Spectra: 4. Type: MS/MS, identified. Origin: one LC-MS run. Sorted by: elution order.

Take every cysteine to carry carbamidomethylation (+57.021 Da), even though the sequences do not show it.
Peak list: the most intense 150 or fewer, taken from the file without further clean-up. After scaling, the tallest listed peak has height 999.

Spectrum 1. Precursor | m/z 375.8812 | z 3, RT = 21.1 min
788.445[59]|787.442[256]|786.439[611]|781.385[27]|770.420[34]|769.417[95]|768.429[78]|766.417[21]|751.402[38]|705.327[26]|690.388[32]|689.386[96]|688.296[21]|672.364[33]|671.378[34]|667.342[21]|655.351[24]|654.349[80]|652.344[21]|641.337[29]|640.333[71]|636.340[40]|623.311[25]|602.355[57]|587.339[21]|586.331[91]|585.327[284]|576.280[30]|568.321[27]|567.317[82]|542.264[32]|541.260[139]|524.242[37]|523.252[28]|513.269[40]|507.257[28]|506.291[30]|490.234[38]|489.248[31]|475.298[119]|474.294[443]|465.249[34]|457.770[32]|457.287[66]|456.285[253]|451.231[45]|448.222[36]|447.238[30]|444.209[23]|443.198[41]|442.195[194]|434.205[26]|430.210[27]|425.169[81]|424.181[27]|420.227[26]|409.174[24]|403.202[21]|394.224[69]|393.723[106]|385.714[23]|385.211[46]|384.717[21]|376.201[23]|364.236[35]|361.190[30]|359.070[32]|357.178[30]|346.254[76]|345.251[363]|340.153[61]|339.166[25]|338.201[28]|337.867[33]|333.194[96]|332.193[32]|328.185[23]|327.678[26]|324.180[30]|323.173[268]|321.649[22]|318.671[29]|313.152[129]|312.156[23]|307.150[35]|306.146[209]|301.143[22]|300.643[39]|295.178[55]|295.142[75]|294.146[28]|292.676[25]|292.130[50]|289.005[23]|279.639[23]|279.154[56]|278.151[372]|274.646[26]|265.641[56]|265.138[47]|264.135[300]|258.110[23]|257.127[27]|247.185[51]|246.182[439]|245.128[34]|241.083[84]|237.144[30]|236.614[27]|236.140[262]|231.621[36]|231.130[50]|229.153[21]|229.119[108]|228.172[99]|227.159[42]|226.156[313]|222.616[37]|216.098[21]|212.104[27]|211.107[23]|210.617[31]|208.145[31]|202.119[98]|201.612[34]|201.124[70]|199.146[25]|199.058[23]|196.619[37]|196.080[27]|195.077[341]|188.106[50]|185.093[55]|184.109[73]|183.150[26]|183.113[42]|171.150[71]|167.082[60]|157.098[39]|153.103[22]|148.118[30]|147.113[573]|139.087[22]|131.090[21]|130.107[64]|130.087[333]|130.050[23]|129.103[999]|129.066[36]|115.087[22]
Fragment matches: y1 147.113, y2 246.182, y3 345.251, y4 474.294, y5 602.355, y6 689.386, y7 786.439, y7++ 393.723, y8++ 457.770, y9+++ 337.867, b2 212.104, b6 652.344, b7 781.385, y1-H2O 129.103, y1-NH3 130.087, y2-H2O 228.172, y2-NH3 229.153, y4-H2O 456.285, y5-NH3 585.327, y5-H2O++ 292.676, y6-H2O 671.378, y6-NH3 672.364, y7-H2O 768.429, y7-NH3 769.417, y7-H2O++ 384.717, y7-NH3++ 385.211, b2-NH3 195.077, b3-NH3 323.173, b4-NH3 420.227, b4-NH3++ 210.617, b5-NH3 507.257, a2 184.109, internal PS-CO 157.098, internal PS-H2O 167.082, internal VV-CO 171.150, internal PS 185.093, internal SQ-CO 188.106, internal VV 199.146, internal EV-CO 201.124, internal EV-H2O 211.107, internal SQ 216.098, internal PK 226.156, internal EV 229.119, internal QE 258.110, internal PSQ-H2O 295.142, internal PSQ 313.152, internal QEV-H2O 339.166, internal QEV 357.178, internal PSQE 442.195, internal SQEV 444.209, internal PSQEV 541.260, internal PSQEVV 640.333, internal PKPSQE 667.342, y1-H2O isotope 130.107, y1-NH3 isotope 131.090, y1 isotope 148.118, b2-NH3 isotope 196.080, internal PK isotope 227.159, y2 isotope 247.185, y9+++ isotope 338.201, y3 isotope 346.254, y7-NH3++ isotope 385.714, y7++ isotope 394.224, internal PSQE isotope 443.198, y4-H2O isotope 457.287, y4 isotope 475.298, internal PSQEV isotope 542.264, y5-NH3 isotope 586.331, y5-NH3 2nd isotope 587.339, internal PSQEVV isotope 641.337, y6 isotope 690.388, y7-NH3 isotope 770.420, y7 isotope 787.442, y7 2nd isotope 788.445
Putative peptide: NPKPSQEVVK
Posterior probability: 99%

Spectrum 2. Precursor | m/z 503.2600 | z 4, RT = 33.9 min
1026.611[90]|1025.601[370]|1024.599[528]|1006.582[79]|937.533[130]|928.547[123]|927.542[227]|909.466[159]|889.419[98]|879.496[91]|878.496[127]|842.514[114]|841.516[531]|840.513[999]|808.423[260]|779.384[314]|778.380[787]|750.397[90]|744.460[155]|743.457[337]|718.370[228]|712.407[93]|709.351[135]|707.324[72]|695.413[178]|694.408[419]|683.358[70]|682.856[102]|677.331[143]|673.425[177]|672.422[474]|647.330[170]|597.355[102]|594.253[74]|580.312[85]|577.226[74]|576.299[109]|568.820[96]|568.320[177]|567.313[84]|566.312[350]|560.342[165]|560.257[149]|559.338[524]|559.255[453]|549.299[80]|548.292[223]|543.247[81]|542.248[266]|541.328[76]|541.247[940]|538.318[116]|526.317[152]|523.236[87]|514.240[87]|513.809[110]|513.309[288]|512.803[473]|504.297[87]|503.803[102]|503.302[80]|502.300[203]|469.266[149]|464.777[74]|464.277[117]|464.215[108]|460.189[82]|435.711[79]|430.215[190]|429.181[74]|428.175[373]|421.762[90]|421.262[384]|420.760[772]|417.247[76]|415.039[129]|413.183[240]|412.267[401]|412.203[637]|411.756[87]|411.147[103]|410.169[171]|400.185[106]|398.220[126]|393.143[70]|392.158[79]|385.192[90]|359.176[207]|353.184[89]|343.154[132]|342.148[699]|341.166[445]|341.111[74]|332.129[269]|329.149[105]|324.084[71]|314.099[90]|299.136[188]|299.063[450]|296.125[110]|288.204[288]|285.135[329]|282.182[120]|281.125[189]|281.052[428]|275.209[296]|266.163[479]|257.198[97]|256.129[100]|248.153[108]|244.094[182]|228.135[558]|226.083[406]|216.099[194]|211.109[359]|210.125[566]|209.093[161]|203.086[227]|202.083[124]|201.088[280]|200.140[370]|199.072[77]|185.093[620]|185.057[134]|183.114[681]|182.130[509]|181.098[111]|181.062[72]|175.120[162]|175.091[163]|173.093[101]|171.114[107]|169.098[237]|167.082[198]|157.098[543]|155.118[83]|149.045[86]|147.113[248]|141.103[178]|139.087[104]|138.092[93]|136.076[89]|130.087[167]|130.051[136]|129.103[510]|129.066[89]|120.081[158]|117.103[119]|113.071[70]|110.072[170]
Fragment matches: y1 147.113, y2 275.209, y3 412.267, y4 559.338, y5 672.422, y6 743.457, y7 840.513, y7++ 420.760, y8 927.542, y8++ 464.277, y9 1024.599, y9++ 512.803, b2 228.135, b3 359.176, b4 430.215, b5 559.255, y1-H2O 129.103, y1-NH3 130.087, y2-H2O 257.198, y4-H2O 541.328, y9-H2O 1006.582, y10-H2O++ 568.320, b2-H2O 210.125, b2-NH3 211.109, b3-H2O 341.166, b3-NH3 342.148, b4-H2O 412.203, b4-NH3 413.183, b5-H2O 541.247, a2 200.140, internal PA-CO 141.103, internal PS-CO 157.098, internal PS-H2O 167.082, internal PA 169.098, internal AE-CO 173.093, internal MA-CO 175.091, internal PS 185.093, internal AE 201.088, internal SN 202.083, internal MA 203.086, internal NE-CO 216.099, internal NE-H2O 226.083, internal NE 244.094, internal SPA 256.129, internal HK 266.163, internal PSN-H2O 281.125, internal PAL 282.182, internal FH 285.135, internal PSN 299.136, internal MAE 332.129, internal PSPA 353.184, internal LFH 398.220, internal MAEP 429.181, internal LFHK 526.317, internal PALFH 566.312, internal PALFHK 694.408, immonium H 110.072, immonium F 120.081, b3-NH3 isotope 343.154, y7++ isotope 421.262, y7++ 2nd isotope 421.762, y8++ isotope 464.777, y9++ isotope 513.309, y9++ 2nd isotope 513.809, b5-H2O isotope 542.248, b5-H2O 2nd isotope 543.247, b5 isotope 560.257, y4 isotope 560.342, internal PALFH isotope 567.313, y10-H2O++ isotope 568.820, y5 isotope 673.425, internal PALFHK isotope 695.413, y6 isotope 744.460, y7 isotope 841.516, y7 2nd isotope 842.514, y8 isotope 928.547, y9 isotope 1025.601, y9 2nd isotope 1026.611
Putative peptide: QVMAEPSNEPSPALFHKK
Posterior probability: 99%

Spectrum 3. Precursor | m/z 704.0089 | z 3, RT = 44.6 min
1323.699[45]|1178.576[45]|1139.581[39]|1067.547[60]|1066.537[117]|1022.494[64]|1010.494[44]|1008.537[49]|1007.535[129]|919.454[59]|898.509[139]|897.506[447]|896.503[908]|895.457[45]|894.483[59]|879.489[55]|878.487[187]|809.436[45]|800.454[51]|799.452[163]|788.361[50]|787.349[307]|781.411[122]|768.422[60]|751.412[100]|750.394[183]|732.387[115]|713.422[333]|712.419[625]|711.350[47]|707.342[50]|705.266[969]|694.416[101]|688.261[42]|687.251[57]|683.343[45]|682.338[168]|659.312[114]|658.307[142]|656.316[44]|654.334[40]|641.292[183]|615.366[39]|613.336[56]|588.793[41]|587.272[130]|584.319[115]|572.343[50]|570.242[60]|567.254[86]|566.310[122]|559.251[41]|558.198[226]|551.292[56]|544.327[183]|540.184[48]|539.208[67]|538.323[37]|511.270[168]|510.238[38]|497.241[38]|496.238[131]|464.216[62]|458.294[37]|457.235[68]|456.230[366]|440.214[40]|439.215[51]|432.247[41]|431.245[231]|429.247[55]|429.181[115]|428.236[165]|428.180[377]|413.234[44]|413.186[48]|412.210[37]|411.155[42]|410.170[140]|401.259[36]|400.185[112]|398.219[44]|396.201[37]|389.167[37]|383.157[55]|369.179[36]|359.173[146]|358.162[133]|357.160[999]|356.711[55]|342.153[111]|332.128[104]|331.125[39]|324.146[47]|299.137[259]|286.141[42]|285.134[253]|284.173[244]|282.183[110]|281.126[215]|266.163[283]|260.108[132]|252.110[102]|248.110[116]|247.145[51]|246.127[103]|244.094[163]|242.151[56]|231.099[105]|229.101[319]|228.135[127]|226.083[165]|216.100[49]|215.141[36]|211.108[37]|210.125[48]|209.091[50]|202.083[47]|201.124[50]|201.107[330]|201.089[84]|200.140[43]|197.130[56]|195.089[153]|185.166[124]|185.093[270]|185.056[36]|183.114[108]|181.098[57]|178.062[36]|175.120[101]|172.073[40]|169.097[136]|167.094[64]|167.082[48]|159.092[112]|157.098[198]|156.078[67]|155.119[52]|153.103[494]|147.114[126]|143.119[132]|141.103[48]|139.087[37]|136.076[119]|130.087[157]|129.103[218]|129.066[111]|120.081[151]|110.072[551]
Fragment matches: y1 147.114, y2 284.173, y3 431.245, y4 544.327, y5 615.366, y6 712.419, y6++ 356.711, y7 799.452, y8 896.503, y10 1139.581, b2 229.101, b3 357.160, b4 456.230, b5 587.272, b6 658.307, b7 787.349, y1-H2O 129.103, y1-NH3 130.087, y2-H2O 266.163, y3-H2O 413.234, y8-H2O 878.487, y9-H2O 1007.535, b5-NH3 570.242, a2 201.107, a4 428.236, internal PA-CO 141.103, internal PS-CO 157.098, internal PS-H2O 167.082, internal PA 169.097, internal PS 185.093, internal QV-CO 200.140, internal AE 201.089, internal SN 202.083, internal NE-CO 216.100, internal NE-H2O 226.083, internal QV 228.135, internal NE 244.094, internal MQ 260.108, internal PSN-H2O 281.126, internal PAL 282.183, internal FH 285.134, internal PSN 299.137, internal SNE 331.125, internal MAE 332.128, internal LFH 398.219, internal EPSN 428.180, internal MAEP 429.181, internal PALFH 566.310, internal PSPALF 613.336, immonium H 110.072, immonium F 120.081, internal FH isotope 286.141, b3 isotope 358.162, y3 isotope 432.247, b4 isotope 457.235, b6 isotope 659.312, y6 isotope 713.422, y7 isotope 800.454, y8-H2O isotope 879.489, y8 isotope 897.506, y8 2nd isotope 898.509, y9-H2O isotope 1008.537
Putative peptide: PMQVMAEPSNEPSPALFHK
Posterior probability: 99%

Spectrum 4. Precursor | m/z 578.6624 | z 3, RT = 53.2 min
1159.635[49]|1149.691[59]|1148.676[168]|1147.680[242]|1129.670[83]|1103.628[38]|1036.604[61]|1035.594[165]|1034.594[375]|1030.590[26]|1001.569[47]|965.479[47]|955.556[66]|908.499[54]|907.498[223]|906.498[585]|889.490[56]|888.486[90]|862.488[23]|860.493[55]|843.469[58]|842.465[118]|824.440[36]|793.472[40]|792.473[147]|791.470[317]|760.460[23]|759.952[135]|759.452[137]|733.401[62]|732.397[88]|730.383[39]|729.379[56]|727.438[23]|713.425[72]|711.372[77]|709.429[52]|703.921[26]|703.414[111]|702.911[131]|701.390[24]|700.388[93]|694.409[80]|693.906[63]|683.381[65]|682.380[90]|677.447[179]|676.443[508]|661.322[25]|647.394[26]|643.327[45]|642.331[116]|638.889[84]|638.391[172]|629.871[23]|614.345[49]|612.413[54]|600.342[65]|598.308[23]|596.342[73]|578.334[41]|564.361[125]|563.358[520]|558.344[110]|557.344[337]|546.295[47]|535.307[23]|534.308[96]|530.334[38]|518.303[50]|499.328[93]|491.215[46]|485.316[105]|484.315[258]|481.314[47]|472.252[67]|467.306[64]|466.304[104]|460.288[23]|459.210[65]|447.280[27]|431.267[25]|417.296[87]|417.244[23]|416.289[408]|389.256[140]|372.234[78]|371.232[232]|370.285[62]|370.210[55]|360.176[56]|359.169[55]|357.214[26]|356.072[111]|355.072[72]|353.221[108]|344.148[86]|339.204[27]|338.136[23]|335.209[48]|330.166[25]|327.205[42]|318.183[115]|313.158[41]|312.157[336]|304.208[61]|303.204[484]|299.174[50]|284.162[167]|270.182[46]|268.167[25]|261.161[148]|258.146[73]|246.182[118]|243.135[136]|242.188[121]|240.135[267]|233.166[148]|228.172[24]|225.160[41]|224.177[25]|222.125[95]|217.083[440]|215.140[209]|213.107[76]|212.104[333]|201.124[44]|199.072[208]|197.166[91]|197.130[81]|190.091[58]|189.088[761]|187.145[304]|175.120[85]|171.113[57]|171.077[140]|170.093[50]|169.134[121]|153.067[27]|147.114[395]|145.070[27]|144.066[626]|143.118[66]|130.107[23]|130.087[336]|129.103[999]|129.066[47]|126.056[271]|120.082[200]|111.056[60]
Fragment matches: y1 147.114, y2 246.182, y3 303.204, y4 416.289, y5 563.358, y6 676.443, y7 791.470, y8 906.498, y9 1034.594, y10 1147.680, y11++ 638.391, b5 700.388, y1-H2O 129.103, y1-NH3 130.087, y2-H2O 228.172, y8-H2O 888.486, y10-H2O 1129.670, y11-NH3++ 629.871, b5-H2O 682.380, internal LGV 270.182, internal FLG 318.183, internal DDL 344.148, internal LKD 357.214, internal KKL 370.285, internal LFLG 431.267, internal DDLF 491.215, immonium F 120.082, y1-H2O isotope 130.107, y3 isotope 304.208, y4 isotope 417.296, y5 isotope 564.361, y11++ isotope 638.889, y6 isotope 677.447, b5-H2O isotope 683.381, b5 isotope 701.390, y7 isotope 792.473, y7 2nd isotope 793.472, y8-H2O isotope 889.490, y8 isotope 907.498, y8 2nd isotope 908.499, y9 isotope 1035.594, y9 2nd isotope 1036.604, y10 isotope 1148.676
Putative peptide: [+42.0106]-CQKKLKDDLFLGVK
Posterior probability: 99%

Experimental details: The biological material was derived from Homo sapiens. The fragments were produced by HCD.